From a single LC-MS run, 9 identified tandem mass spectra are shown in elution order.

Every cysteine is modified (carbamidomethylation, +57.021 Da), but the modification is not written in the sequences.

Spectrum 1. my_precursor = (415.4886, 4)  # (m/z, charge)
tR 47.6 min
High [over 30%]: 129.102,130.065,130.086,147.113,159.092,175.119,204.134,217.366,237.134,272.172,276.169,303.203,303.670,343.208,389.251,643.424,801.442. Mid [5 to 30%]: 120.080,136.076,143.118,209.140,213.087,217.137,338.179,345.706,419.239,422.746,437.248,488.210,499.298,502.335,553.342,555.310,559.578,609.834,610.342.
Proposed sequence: HVTVLEEAHNILKR
Chance of being right: 90%
Molecular formula: C73H123N23O21 | Monoisotopic mass: 1657.9264 Da | Explained intensity: 20% | Bond coverage: 6 of 13 | From protein: ATP-binding protein (SMU_683, Q8DV33) | Position in protein: 861-874 | Residues the ladder does not order: H1-V2, E6-H9, N10-K13
Peaks accounted for: 175.119: y1, 209.140: a2, 237.134: b2, 338.179: b3, 419.239: b4-H2O, 437.248: b4, 555.310: y9^2, 643.424: y5

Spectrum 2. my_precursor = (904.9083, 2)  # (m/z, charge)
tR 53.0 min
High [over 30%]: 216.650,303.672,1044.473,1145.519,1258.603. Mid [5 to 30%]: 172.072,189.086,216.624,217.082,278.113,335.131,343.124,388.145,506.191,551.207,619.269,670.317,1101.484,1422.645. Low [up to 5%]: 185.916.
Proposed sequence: SEGNYITPNYTSYSGR
Chance of being right: 90%
Molecular formula: C78H113N21O29 | Monoisotopic mass: 1807.8013 Da | Explained intensity: 68% | Bond coverage: 6 of 15 | From protein: LTA synthase family protein (IGS65_004215, A0AAX1K4M8) | Position in protein: 581-596 | Residues the ladder does not order: S1-E2, G3-N4, P8-Y10, T11-R16
Peaks accounted for: 172.072: internal-GN, 189.086: a2, 217.082: b2, 278.113: internal-NY, 388.145: b4, 551.207: b5, 670.317: y6, 1044.473: y9, 1145.519: y10, 1258.603: y11

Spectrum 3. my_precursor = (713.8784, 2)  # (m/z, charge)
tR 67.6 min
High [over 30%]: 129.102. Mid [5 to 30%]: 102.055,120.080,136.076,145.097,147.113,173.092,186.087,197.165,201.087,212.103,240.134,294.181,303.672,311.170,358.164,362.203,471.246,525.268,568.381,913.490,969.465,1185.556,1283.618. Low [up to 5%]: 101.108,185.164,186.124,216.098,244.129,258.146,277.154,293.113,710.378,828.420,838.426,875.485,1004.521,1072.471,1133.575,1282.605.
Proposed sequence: KILEDIYEEKF
Chance of being right: 99%
Molecular formula: C67H103N13O21 | Monoisotopic mass: 1425.7391 Da | Explained intensity: 24% | Bond coverage: 7 of 10 | Residues the ladder does not order: K1-I2, E4-D5, K10-F11
Peaks accounted for: 101.108: a1, 102.055: E immonium, 120.080: F immonium, 136.076: Y immonium, 277.154: y2-NH3, 294.181: y2, 358.164: y5^2, 471.246: internal-ILED, 828.420: y6, 875.485: b7, 1004.521: b8, 1072.471: y8, 1133.575: b9, 1185.556: y9

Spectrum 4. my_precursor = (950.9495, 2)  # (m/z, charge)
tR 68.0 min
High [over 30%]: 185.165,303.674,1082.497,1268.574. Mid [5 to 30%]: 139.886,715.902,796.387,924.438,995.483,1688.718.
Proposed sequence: LVGDTFDASAQAAQDYTK
Chance of being right: 90%
Molecular formula: C82H125N21O31 | Monoisotopic mass: 1899.8850 Da | Explained intensity: 60% | Bond coverage: 6 of 17 | From protein: L-threonine dehydratase (ilvA, A0AAX1K1M0) | Position in protein: 122-139 | Residues the ladder does not order: L1-V2, G3-F6, D7-A8, A12-K18
Peaks accounted for: 185.165: a2, 796.387: y7, 924.438: y8, 995.483: y9, 1082.497: y10, 1268.574: y12, 1688.718: y16

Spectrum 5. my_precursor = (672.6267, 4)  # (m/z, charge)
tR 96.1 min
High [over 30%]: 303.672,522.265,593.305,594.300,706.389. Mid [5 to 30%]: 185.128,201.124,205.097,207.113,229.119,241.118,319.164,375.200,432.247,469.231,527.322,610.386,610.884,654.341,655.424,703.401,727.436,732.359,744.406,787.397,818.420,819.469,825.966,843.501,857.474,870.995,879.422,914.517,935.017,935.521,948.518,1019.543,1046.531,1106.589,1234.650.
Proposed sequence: AKKPLILAGGGVNYAGASAELIAFAER
Chance of being right: 90%
Molecular formula: C122H199N33O35 | Monoisotopic mass: 2686.4806 Da | Explained intensity: 51% | Bond coverage: 10 of 26 | From protein: Acetolactate synthase (IGS65_006660, A0AAX1K113) | Position in protein: 210-236 | Residues the ladder does not order: A1-N13, Y14-A15, G16-A17, A25-R27
Peaks accounted for: 185.128: internal-LA, 375.200: y3, 522.265: y4, 593.305: y5, 610.386: b13^2, 610.884: b13^2 M+1, 706.389: y6, 727.436: b15^2, 819.469: y7, 825.966: b18-H2O^2, 935.017: b20^2, 948.518: y8, 1019.543: y9, 1106.589: y10, 1234.650: y12

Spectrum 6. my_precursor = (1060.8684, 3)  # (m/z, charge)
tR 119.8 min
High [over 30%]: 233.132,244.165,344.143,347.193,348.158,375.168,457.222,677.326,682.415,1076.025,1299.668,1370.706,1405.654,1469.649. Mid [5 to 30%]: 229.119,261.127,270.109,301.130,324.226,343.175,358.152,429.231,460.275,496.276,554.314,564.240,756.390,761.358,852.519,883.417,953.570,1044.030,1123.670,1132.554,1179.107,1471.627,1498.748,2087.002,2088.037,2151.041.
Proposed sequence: SLM(+15.99)INWGVIPILTEKPASTDDM(+15.99)FEIAEK
Chance of being right: 90%
Molecular formula: C142H226N32O46S2 | Monoisotopic mass: 3179.5770 Da | Explained intensity: 45% | Bond coverage: 8 of 27 | From protein: Pyruvate kinase (pyk, A0AAX1K3G1) | Position in protein: 437-464 | Residues the ladder does not order: S1-M3, I4-W6, G7-V8, P10-K15, P16-D21, M22-E24, A26-K28
Peaks accounted for: 324.226: internal-IPI, 343.175: internal-WGV, 347.193: y3, 348.158: b3, 358.152: internal-NWG, 375.168: internal-M(+15.99)IN, 460.275: y4, 554.314: internal-PILTE, 682.415: internal-PILTEK, 761.358: b6, 883.417: y7, 1044.030: y19-CH4SO^2, 1076.025: y19^2, 1132.554: y20^2, 1469.649: y13, 2151.041: y19

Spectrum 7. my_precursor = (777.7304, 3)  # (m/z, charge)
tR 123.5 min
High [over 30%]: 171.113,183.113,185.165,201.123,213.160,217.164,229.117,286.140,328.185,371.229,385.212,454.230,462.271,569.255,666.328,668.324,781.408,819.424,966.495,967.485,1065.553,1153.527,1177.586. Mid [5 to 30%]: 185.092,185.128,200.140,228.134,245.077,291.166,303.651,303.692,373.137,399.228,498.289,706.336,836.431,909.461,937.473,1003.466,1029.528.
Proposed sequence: KVDTDFLFVLDEQLVDYGSK
Chance of being right: 99%
Molecular formula: C107H163N23O35 | Monoisotopic mass: 2330.1682 Da | Explained intensity: 40% | Bond coverage: 11 of 19 | From protein: DNA replication and repair protein RecF (recF, Q8DRR3) | Position in protein: 169-188 | Residues the ladder does not order: K1-F6, D11-E12, G18-K20
Peaks accounted for: 291.166: y3, 328.185: internal-VLD, 373.137: internal-DEQ, 454.230: y4, 569.255: y5, 668.324: y6, 706.336: b6, 781.408: y7, 819.424: b7, 909.461: y8, 966.495: b8, 1065.553: b9, 1153.527: y10
Probably co-isolated: GLDIVIVTTANTDEESRELLTGLGM(+15.99)PFAK, charge 4, m/z 777.41; its peaks: 171.113: b2, 286.140: b3, 462.271: y4, 498.289: b5, 666.328: y6, 836.431: y8, 937.473: y9

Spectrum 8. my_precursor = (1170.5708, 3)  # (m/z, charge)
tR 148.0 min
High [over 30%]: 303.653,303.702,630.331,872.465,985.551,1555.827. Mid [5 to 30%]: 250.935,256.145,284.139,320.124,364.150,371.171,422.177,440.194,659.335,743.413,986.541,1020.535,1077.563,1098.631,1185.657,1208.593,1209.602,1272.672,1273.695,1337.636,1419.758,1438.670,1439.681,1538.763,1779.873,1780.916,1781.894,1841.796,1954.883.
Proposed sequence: SFEFYNDANVEHFIQIPWSSIIEIGANVNR
Chance of being right: 90%
Molecular formula: C161H233N41O48 | Monoisotopic mass: 3508.7052 Da | Explained intensity: 60% | Bond coverage: 10 of 29 | From protein: DUF956 family protein (IGS65_009070, A0AAX1K232) | Position in protein: 34-63 | Residues the ladder does not order: S1-E3, F4-Q15, P17-W18, G25-R30
Peaks accounted for: 256.145: internal-PW-CO, 284.139: internal-PW, 364.150: b3, 371.171: internal-PWS, 630.331: y6, 743.413: y7, 872.465: y8, 985.551: y9, 1020.535: y18-NH3^2, 1098.631: y10, 1185.657: y11, 1272.672: y12, 1555.827: y14, 1841.796: b15, 1954.883: b16

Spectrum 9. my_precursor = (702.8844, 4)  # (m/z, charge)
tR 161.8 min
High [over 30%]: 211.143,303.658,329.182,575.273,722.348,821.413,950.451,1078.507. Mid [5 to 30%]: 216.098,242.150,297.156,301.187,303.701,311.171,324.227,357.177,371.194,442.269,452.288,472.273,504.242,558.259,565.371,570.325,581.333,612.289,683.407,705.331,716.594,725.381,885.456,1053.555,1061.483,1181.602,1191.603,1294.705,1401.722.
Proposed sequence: SAGLIQISDPAQLLPIIQEVFANNEK
Chance of being right: 99%
Molecular formula: C126H206N32O40 | Monoisotopic mass: 2807.5069 Da | Explained intensity: 85% | Bond coverage: 17 of 25 | From protein: Aspartyl/glutamyl-tRNA(Asn/Gln) amidotransferase subunit B (gatB, Q8DSG6) | Position in protein: 408-433 | Residues the ladder does not order: S1-G3, S8-D9, P10-A11, P15-I16, N23-K26
Peaks accounted for: 211.143: internal-LP, 216.098: b3, 242.150: internal-IQ, 297.156: internal-PAQ, 301.187: a4, 311.171: b4-H2O, 324.227: internal-LLP, 329.182: b4, 357.177: internal-QEV, 371.194: internal-IQE, 442.269: b5, 452.288: internal-QLLP, 504.242: y4, 558.259: y5-NH3, 570.325: b6, 575.273: y5, 683.407: b7, 705.331: y6-NH3, 722.348: y6, 821.413: y7, 885.456: b9, 950.451: y8, 1053.555: b11, 1061.483: y9-NH3, 1078.507: y9, 1181.602: b12, 1191.603: y10, 1294.705: b13, 1401.722: y12

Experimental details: Sample organism: Streptococcus mutans serotype C. Sample details: material: cytoplasmic membrane; medium: Terleckyj defined medium; genotype: wild type. Cleaved with trypsin. Source instrument: Q Exactive HF.